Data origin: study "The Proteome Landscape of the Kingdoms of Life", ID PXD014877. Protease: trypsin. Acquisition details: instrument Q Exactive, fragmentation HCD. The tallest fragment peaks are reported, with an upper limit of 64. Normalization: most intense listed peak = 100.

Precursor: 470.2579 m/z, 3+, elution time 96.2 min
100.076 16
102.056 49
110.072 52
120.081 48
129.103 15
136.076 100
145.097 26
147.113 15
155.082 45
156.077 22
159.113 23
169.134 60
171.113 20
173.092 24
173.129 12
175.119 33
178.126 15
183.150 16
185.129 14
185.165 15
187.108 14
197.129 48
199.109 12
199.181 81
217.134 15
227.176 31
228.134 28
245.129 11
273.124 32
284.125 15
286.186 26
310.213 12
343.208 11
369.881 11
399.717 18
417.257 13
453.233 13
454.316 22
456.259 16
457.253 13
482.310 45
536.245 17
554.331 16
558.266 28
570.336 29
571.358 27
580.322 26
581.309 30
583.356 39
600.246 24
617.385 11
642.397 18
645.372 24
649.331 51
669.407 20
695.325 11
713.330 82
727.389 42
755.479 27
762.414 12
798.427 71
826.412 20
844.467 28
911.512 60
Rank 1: ATEPVIAFYK[+57.0215]GR (75%)
Observed mass: 1407.752 Da
Peaks accounted for:
- 102.056: immonium E
- 120.081: immonium F
- 136.076: immonium Y
- 145.097: a2
- 155.082: b2-18
- 173.092: b2
- 175.119: y1
- 284.125: b3-18
- 310.213: internal PVI
- 369.881: y9(3+)
- 399.717: y6(2+)
- 417.257: y3
- 456.259: y7(2+)
- 580.322: y4
- 727.389: y5
- 798.427: y6
- 911.512: y7